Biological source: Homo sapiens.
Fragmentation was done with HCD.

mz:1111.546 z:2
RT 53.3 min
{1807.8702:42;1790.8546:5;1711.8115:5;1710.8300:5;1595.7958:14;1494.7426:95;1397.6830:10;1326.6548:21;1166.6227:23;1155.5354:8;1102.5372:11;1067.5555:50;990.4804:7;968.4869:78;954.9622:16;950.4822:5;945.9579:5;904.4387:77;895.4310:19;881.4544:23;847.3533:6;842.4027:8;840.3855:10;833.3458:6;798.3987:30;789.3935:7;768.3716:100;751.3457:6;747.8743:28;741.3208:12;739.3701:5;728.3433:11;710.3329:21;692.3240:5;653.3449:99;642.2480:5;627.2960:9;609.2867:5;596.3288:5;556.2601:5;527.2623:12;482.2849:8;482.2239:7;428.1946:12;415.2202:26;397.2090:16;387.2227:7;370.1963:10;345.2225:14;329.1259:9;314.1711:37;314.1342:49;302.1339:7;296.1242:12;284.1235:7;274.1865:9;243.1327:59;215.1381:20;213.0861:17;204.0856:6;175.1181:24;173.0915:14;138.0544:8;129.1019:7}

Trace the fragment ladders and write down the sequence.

The precursor appears at m/z 1111.546 with charge 2+; its neutral mass is 2221.077 Da.

y-ion series, C-terminus onward, starting at 19.018 (water plus a proton):
y1 175.1181: +156.1003 = R
y2 274.1865: +99.0684 = V
y3 345.2225: +71.0360 = A
y4 482.2849: +137.0624 = H
y5 596.3288: +114.0439 = N
y6 653.3449: +57.0161 = G
y7 768.3716: +115.0267 = perhaps D
y8 881.4544: +113.0828 = L/I
y9 968.4869: +87.0325 = S
y10 1067.5555: +99.0686 = V
y11 1166.6227: +99.0672 = V
y12 1326.6548: +160.0321 = C(+57.02)
y13 1397.6830: +71.0282 = A
y14 1494.7426: +97.0596 = P
y15 1595.7958: +101.0532 = T
y16 1710.8300: +115.0342 = D
y17 1807.8702: +97.0402 = P
From: last y ion; to: whole peptide (MH+); difference: 414.21 = a stretch that the mass alone does not identify

Starting from a proton (1.007), the b series reads from the N-terminus:
b2 243.1327: +242.1254 = a gap, perhaps E + L/I, or K + N
b3 314.1711: +71.0384 = A
b4 415.2202: +101.0491 = T
b6 627.2960: +212.0758 = a gap, perhaps D + P
b7 728.3433: +101.0473 = T
b? 1155.5354: +427.1921 = a stretch that the mass alone does not identify

That gives <242.1254>ATPDTPAC(cam)VVSL<115.0267>GNHAVR; these steps do not settle the rest. L = Leu or Ile.

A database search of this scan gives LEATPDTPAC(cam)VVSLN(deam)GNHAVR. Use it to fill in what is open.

LE weighs 242.127, for the gap of 242.1254.
N(deam) weighs 115.027, for the gap of 115.0267.
Whole peptide: calculated 2221.080 Da, measured 2221.077.

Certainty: 99%
Assigned peaks: 175.1181 is y1, 274.1865 is y2, 345.2225 is y3, 482.2849 is y4, 596.3288 is y5, 653.3449 is y6, 768.3716 is y7, 881.4544 is y8, 968.4869 is y9, 1067.5555 is y10, 1166.6227 is y11, 1326.6548 is y12, 1397.6830 is y13, 1494.7426 is y14, 747.8743 is y14²⁺, 1595.7958 is y15, 798.3987 is y15²⁺, 1710.8300 is y16, 1807.8702 is y17, 904.4387 is y17²⁺, 954.9622 is y18²⁺, 990.4804 is y19²⁺, 243.1327 is b2, 314.1711 is b3, 415.2202 is b4, 627.2960 is b6, 728.3433 is b7, 1155.5354 is b11, 751.3457 is y7-NH3, 950.4822 is y9-H2O, 789.3935 is y15-H2O²⁺, 1790.8546 is y17-NH3, 895.4310 is y17-H2O²⁺, 945.9579 is y18-H2O²⁺, 397.2090 is b4-H2O, 609.2867 is b6-H2O, 710.3329 is b7-H2O, 215.1381 is a2, 387.2227 is a4, 1102.5372 is parent-H2O²⁺, 173.0915 is int(AT), 213.0861 is int(PD), 284.1235 is int(EAT-H2O), 296.1242 is int(TPD-H2O), 302.1339 is int(EAT), 314.1342 is int(TPD), 329.1259 is int(PAC(cam)), 428.1946 is int(PAC(cam)V), 482.2239 is int(PDTPA), 527.2623 is int(PAC(cam)VV)